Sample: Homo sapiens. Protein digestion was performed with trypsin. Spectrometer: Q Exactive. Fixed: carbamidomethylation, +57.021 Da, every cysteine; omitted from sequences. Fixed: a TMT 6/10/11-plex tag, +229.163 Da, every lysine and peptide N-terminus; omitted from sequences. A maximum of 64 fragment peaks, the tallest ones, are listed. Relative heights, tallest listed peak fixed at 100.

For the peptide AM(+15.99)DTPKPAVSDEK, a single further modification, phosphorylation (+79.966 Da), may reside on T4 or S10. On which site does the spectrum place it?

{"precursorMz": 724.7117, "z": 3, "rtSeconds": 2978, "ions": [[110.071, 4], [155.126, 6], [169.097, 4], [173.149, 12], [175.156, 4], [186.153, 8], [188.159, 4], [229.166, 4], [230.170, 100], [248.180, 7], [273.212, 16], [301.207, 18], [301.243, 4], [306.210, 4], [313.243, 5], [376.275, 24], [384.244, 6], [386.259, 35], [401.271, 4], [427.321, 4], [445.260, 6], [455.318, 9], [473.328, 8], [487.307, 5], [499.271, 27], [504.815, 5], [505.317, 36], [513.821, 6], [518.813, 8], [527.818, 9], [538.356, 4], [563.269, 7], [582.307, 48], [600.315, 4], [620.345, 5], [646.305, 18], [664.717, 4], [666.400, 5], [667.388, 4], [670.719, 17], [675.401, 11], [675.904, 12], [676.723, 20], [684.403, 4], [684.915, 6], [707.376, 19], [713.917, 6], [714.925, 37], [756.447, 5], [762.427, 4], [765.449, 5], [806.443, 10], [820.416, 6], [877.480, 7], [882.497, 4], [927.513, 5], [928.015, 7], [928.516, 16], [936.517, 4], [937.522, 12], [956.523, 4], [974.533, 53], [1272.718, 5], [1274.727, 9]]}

Position of the modification: T4. Written out: AM(+15.99)DT(+79.97)PKPAVSDEK. Judged by y4 at 707.376, y9++ at 714.925 and y7 at 974.533, the fit is to T4 and not to S10.

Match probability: 99%
Ions assigned: 230.17 -> whole tag; 273.21 -> a1; 301.21 -> b1; 376.28 -> y1; 384.24 -> b2-CH4SO; 487.31 -> y2-H2O; 499.27 -> b3-CH4SO; 505.32 -> y2; 563.27 -> b3; 620.35 -> y3; 646.31 -> b4-H3PO4; 666.40 -> y8++; 707.38 -> y4; 714.93 -> y9++; 756.45 -> y10-H3PO4++; 806.44 -> y5; 877.48 -> y6; 956.52 -> y7-H2O; 974.53 -> y7